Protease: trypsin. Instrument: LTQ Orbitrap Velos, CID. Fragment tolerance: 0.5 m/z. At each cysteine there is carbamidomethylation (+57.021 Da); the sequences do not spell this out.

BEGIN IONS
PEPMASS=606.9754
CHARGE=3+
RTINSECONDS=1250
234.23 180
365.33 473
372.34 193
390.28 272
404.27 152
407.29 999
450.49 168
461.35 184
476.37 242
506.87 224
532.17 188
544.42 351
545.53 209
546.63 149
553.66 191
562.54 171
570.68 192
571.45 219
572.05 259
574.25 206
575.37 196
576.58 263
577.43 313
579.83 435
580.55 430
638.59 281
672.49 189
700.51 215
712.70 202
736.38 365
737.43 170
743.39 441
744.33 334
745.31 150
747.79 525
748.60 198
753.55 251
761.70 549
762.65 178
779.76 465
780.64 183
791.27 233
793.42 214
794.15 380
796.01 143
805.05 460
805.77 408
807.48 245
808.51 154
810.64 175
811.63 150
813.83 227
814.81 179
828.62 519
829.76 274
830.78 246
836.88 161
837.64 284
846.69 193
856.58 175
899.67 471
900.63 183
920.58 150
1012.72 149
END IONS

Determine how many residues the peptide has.
A total of 18 residues.

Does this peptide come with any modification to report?
Yes, the peptide bears oxidation on M6.

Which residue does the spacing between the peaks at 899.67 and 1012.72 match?
The difference is 113.05, which corresponds to leucine or isoleucine (L/I), residue mass 113.08.

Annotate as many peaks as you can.
y2 +SK = 234.23, y4 +GV = 390.28, y6 +PG = 544.42, y7 +R = 700.51, y8 +Q = 828.62, y9 +A = 899.67, y9++ = 450.49, y10 +L = 1012.72, y10++ = 506.87, b3 +RCS = 404.27, b7 = 736.38, b8 +A = 807.48, b9 +L = 920.58, b12++ +AQR = 638.59, b16++ = 793.42, y4-H2O = 372.34, b7 isotope = 737.43, b8 isotope = 808.51, y8 isotope = 829.76, y9 isotope = 900.63

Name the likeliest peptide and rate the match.
RCSAGM[Oxidation]GALAQRPGGVSK, 0.99

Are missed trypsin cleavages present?
Number missed: 1, directly after R1.

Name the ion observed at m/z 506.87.
m/z 506.87 represents y10++, namely the last 10 residues (LAQRPGGVSK), charge 2+.